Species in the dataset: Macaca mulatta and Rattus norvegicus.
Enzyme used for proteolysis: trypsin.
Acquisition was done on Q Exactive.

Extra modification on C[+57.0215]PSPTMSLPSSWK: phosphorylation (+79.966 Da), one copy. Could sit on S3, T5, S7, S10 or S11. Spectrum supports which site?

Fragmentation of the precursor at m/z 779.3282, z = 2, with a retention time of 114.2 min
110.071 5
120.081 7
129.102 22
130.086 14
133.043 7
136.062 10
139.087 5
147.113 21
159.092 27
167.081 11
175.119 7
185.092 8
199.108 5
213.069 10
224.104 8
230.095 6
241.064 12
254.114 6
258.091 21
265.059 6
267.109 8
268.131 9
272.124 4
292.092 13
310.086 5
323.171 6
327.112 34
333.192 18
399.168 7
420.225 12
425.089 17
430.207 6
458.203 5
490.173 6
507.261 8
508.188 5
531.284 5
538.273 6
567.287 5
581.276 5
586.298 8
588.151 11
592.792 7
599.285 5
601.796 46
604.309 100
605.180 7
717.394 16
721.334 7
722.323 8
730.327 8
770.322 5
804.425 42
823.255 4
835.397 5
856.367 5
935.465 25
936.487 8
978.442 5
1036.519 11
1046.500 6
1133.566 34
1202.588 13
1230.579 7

What is seen for b3+ at 425.089, y9+ at 1036.519 and y10+ at 1133.566 fits S3 and does not fit T5. Judged by y7+ at 804.425, y8+ at 935.465 and y10+ at 1133.566, the fit is to S3 and not to S7. ion(s): y5+ at 604.309, y7+ at 804.425 and y10+ at 1133.566 | fits: S3 | does not fit: S10. Site assignment: S3 (C[+57.0215]PS[+79.9663]PTMSLPSSWK).

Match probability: 99%
Marked peaks:
| m/z | ion |
|---|---|
| 129.102 | y1-H2O+ |
| 130.086 | y1-NH3+ |
| 133.043 | a1+ |
| 147.113 | y1+ |
| 159.092 | Imm-W |
| 167.081 | internal-PS-H2O |
| 185.092 | internal-PS |
| 199.108 | internal-PT |
| 230.095 | a2+ |
| 254.114 | internal-PSS-H2O |
| 258.091 | b2+ |
| 265.059 | internal-PS[+79.9663] |
| 272.124 | internal-PSS |
| 327.112 | b3-H3PO4+ |
| 333.192 | y2+ |
| 420.225 | y3+ |
| 425.089 | b3+ |
| 458.203 | internal-PSSW |
| 507.261 | y4+ |
| 567.287 | y10++ |
| 586.298 | y5-H2O+ |
| 601.796 | y11-H3PO4++ |
| 604.309 | y5+ |
| 605.180 | b5-H2O+ |
| 717.394 | y6+ |
| 770.322 | parent-H2O++ |
| 804.425 | y7+ |
| 823.255 | b7-H2O+ |
| 856.367 | b8-H3PO4+ |
| 935.465 | y8+ |
| 1036.519 | y9+ |
| 1133.566 | y10+ |
| 1202.588 | y11-H3PO4+ |